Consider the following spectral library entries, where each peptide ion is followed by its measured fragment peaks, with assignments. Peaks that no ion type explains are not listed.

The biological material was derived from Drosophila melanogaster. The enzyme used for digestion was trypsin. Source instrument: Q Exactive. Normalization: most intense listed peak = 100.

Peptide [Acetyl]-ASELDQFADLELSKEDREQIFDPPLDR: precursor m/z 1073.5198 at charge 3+
312.118 15 b3-18
330.129 19 b3
357.176 2 LDQ internal
423.223 2 DPPL internal
443.212 12 b4
445.191 4 SELD internal
540.225 1 b5-18
558.241 5 b5
579.320 4 y5-18
597.334 100 y5
686.299 3 b6
833.365 6 b7
859.436 2 y7
904.410 2 b8
922.954 2 y15^2
979.503 2 y16^2
1044.014 2 y17^2
1067.520 1 precursor-18^3
1100.571 4 y9
1158.071 3 y19^2
1158.577 5 y19^2 M+1
1193.602 6 y20^2
1267.140 6 y21^2
1303.111 2 b22-17^2
1311.618 14 b22^2
1322.649 4 y22-17^2
1331.155 3 y22^2
1380.168 1 y23-17^2
1388.678 7 y23^2
1445.203 1 y24^2
1718.827 5 b15
Est. probability: 0.99

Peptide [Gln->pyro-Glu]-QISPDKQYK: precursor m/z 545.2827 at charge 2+
84.045 7 a1
84.081 33 imm K-17
86.097 26 imm L/I
88.040 2 imm D
101.071 2 imm Q
101.108 1 imm K
129.102 53 y1-18
130.086 23 y1-17
136.076 24 imm Y
147.113 47 y1
157.097 6 SP-28 internal
173.128 5 IS-28 internal
185.092 4 SP internal
197.128 36 a2
201.123 4 IS internal
213.087 17 PD internal
225.123 13 b2
244.128 2 DK internal
284.160 2 a3
292.166 1 y2-18
300.118 9 SPD internal
310.176 18 y2
312.155 26 b3
341.181 17 y5^2
380.702 16 y6-18^2
381.197 9 y6-17^2
389.708 100 y6^2
420.222 5 y3-18
421.205 7 y3-17
424.217 5 y7-18^2
428.214 5 SPDK internal
433.224 65 y7^2
438.234 8 y3
469.241 9 PDKQ internal
524.236 2 b5
536.280 13 precursor-18^2
548.319 1 y4-18
566.330 23 y4
632.305 9 PDKQY internal
663.346 2 y5-18
681.357 15 y5
761.384 4 y6-17
778.409 47 y6
780.386 14 b7
865.441 14 y7
915.456 1 a8
943.443 4 b8
Est. probability: 0.99

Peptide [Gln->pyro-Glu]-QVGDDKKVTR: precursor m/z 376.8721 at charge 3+
84.045 20 a1
84.081 100 imm K-17
175.119 27 y1
183.113 89 a2
211.108 7 b2
306.839 10 y8^3
316.216 26 y5^2
373.729 21 y6^2
375.235 21 y3
459.756 66 y8^2
503.329 28 y4
Est. probability: 0.99

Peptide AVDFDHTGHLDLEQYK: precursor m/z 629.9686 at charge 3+
130.086 21 y1-17
136.076 60 imm Y
143.118 100 a2
147.113 37 y1
171.113 30 b2
286.139 8 b3
310.176 18 y2
421.210 6 y3-17
567.274 6 y4
670.837 7 y11^2
680.357 8 y5
795.389 18 y6
801.881 7 y13^2
843.367 6 b8
850.394 6 y14-18^2
859.392 52 y14^2
908.462 7 y7
1102.563 8 y9
Est. probability: 0.99